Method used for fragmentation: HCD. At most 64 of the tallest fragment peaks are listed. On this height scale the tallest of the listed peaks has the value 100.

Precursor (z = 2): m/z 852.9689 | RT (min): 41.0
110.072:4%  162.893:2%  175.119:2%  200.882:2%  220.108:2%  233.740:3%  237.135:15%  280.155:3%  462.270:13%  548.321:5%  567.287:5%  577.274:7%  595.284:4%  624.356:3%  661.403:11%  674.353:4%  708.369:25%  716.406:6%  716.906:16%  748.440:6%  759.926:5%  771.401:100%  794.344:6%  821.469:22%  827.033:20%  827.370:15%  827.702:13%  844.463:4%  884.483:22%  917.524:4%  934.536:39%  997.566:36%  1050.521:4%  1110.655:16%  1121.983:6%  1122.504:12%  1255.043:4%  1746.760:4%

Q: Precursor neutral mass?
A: 1703.923 Da, i.e. (m/z − 1.00728) × 2.

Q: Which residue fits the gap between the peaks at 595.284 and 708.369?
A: Here the gap is 113.085, a match for leucine or isoleucine (L/I) with its residue mass of 113.084.

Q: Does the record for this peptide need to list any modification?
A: None to report.

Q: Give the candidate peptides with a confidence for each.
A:
  SVSPSHLLLPPDTVSR: 0.99

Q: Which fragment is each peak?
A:
m/z 110.072: immonium H
m/z 175.119: y1
m/z 462.270: y4
m/z 548.321: internal PSHLL
m/z 567.287: a6
m/z 577.274: b6-H2O
m/z 595.284: b6
m/z 624.356: y11++
m/z 661.403: internal PSHLLL
m/z 674.353: y6
m/z 708.369: b7
m/z 716.406: y13++
m/z 759.926: y14++
m/z 771.401: y7
m/z 844.463: precursor-NH3++
m/z 884.483: y8
m/z 934.536: b9
m/z 997.566: y9
m/z 1110.655: y10

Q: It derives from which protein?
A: SAM pointed domain-containing Ets transcription factor (SPDEF, O95238), residues 10 to 25.

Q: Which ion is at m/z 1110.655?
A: m/z 1110.655: y10, the last 10 residues (LLLPPDTVSR), charge 1+.

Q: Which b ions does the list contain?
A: b6, b7 and b9.

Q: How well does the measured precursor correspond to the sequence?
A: Theoretical m/z = 852.9676, thus error = +1.5 ppm.